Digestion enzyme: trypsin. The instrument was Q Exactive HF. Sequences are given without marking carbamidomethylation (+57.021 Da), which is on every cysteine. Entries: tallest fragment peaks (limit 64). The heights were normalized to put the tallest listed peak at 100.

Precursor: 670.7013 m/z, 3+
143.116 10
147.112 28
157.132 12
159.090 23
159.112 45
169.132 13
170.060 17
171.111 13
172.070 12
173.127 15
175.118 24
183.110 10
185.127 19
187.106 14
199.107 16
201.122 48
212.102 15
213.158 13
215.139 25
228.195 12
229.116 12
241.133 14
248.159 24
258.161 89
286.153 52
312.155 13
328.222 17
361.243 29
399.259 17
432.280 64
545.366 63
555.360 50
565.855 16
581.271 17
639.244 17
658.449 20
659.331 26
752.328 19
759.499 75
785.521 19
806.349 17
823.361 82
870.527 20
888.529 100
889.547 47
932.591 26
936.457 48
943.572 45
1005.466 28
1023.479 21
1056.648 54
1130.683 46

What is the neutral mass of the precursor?
2009.082 Da [(m/z − 1.00728) × 3].

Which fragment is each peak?
* 147.112 = y1 +K
* 248.159 = y2 +T
* 361.243 = y3 +L
* 432.280 = y4 +A
* 545.366 = y5 +L
* 658.449 = y6 +L
* 759.499 = y7 +T
* 888.529 = y8 +E
* 172.070 = b2 +GN
* 639.244 = b7
* 752.328 = b8 +L
* 823.361 = b9 +A
* 936.457 = b10 +L
* 1023.479 = b11 +S
* 870.527 = y8-H2O
* 806.349 = b9-NH3
* 1005.466 = b11-H2O
* 157.132 = internal-LA-CO
* 159.112 = internal-SV-CO
* 173.127 = internal-LS-CO
* 183.110 = internal-LS-H2O
* 185.127 = internal-LA
* 187.106 = internal-SV
* 201.122 = internal-LS
* 215.139 = internal-TL
* 229.116 = internal-DL
* 328.222 = internal-TLL
* 399.259 = internal-TLLA

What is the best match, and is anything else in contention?
GNAGSHDLALSVETLLALTK (confident, 99%)

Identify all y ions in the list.
y1, y2, y3, y4, y5, y6, y7 and y8.

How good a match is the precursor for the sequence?
Expected m/z 670.7004; deviation +1.4 ppm.

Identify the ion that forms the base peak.
That peak, m/z 888.529, is y8: the last 8 residues (ETLLALTK), charge 1+.

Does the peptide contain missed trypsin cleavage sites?
No, none.